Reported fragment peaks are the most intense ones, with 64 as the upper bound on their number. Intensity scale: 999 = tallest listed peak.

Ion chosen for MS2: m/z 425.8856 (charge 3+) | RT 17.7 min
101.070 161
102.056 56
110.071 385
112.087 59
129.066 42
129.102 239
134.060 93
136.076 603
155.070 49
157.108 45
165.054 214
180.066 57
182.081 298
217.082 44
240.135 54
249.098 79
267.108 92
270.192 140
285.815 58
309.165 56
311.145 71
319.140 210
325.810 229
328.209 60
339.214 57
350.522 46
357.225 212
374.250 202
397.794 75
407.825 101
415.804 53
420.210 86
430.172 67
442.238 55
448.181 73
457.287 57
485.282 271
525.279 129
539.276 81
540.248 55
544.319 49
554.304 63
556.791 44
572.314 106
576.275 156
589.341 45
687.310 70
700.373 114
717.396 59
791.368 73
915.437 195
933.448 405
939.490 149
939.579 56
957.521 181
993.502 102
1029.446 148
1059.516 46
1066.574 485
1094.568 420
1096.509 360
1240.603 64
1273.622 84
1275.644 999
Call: RISQSQKEHY (confidence 0.99)
PTMs: none; Chemical formula: C54H86N18O18; Backbone bonds with an ion: 8 of 9; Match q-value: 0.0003; Protein: Nucleolar transcription factor 1 (UBTF, P17480); Protein positions: 606-615; Precursor neutral mass: 1274.635 Da
Annotated peaks: 101.070 = Imm-Q; 102.056 = Imm-E; 110.071 = Imm-H; 112.087 = Imm-R-NH3; 136.076 = Imm-Y; 182.081 = y1; 249.098 = internal EH-H2O; 267.108 = internal EH; 270.192 = b2; 319.140 = y2; 339.214 = b3-H2O; 357.225 = b3; 420.210 = precursor-NH3+++; 430.172 = y3-H2O; 448.181 = y3; 457.287 = a4; 485.282 = b4; 539.276 = b9-NH3++; 544.319 = a5; 554.304 = b5-H2O; 572.314 = b5; 576.275 = y4; 687.310 = y5-NH3; 700.373 = b6; 791.368 = y6; 1066.574 = a9; 1094.568 = b9; 1275.644 = precursor

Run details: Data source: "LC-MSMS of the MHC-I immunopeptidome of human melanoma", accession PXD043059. Taxon: Homo sapiens. Sample details: extract: MHC class I immunoprecipitated peptides. These are peptides measured without any protease digest. The spectra were recorded on orbitrap.